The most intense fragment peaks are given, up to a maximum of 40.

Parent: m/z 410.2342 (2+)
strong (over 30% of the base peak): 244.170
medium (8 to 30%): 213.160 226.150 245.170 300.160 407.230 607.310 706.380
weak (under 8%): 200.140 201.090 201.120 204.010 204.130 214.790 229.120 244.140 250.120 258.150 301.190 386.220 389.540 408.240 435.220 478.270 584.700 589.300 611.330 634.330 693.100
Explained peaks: 244.170 = y2, 407.230 = y3, 478.270 = y4, 607.310 = y5, 706.380 = y6, 213.160 = b2, 589.300 = y5-18, 229.120 = internal-VE
Candidate: IVEAYPK
How sure: confident
Modifications: none
Formula: C39H62N8O11
Monoisotopic mass: 818.4538 Da
Precursor mass error: +0.1 ppm
Matched intensity: 64%
Bond coverage: 5 of 6
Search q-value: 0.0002
Observed mass: 818.454 Da
Termini: one end was not made by the enzyme

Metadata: Sample species: Rattus norvegicus. The proteins were cleaved with trypsin. Tandem mass spectra were obtained on Q Exactive HF-X.